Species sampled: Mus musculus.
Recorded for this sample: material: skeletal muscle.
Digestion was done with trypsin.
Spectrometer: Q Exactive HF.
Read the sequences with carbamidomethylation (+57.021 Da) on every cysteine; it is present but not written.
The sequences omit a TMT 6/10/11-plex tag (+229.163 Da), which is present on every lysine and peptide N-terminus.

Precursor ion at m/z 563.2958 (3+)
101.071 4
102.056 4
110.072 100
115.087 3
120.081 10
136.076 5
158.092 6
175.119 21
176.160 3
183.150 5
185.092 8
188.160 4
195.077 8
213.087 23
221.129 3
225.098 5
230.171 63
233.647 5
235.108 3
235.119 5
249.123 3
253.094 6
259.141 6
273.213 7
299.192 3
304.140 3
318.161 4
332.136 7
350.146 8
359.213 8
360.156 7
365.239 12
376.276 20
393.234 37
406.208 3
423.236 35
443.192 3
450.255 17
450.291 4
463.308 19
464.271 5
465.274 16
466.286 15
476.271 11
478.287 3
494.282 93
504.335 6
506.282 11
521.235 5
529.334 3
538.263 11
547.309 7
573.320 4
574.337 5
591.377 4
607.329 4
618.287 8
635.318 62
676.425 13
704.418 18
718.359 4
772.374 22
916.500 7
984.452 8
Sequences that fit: {"YTPIPDHPDFTR": 0.99}
PTMs: only the fixed ones | Calculated monoisotopic mass: 1686.8569 Da | Precursor error: +5.2 ppm | Explained intensity: 76% | Bond coverage: 8 of 11 | Protein: Nebulin-related-anchoring protein (Nrap, Q80XB4) | Protein's organism: Mus musculus | Neutral mass: 1686.866 Da | Order not shown by the fragments: P3-I4, P5-D6, F10-T11
Fragment assignments: 110.072 -> imm H; 494.282 -> b2; 230.171 -> cleaved tag; 635.318 -> y5; 393.234 -> b1; 423.236 -> y3; 213.087 -> int. PD; 772.374 -> y6; 175.119 -> y1; 704.418 -> b4; 466.286 -> a2; 676.425 -> a4; 365.239 -> a1; 538.263 -> y4; 476.271 -> b2-H2O; 120.081 -> imm F; 618.287 -> y5-NH3; 185.092 -> int. PD-CO; 984.452 -> y8; 350.146 -> int. PDH; 916.500 -> b6; 360.156 -> int. PDF; 259.141 -> y2-NH3; 158.092 -> y1-NH3; 253.094 -> int. DH; 136.076 -> imm Y; 225.098 -> int. DH-CO; 235.119 -> int. HP; 521.235 -> y4-NH3; 573.320 -> b3-H2O; 318.161 -> y5 2+; 406.208 -> y3-NH3; 249.123 -> int. FT; 221.129 -> int. FT-CO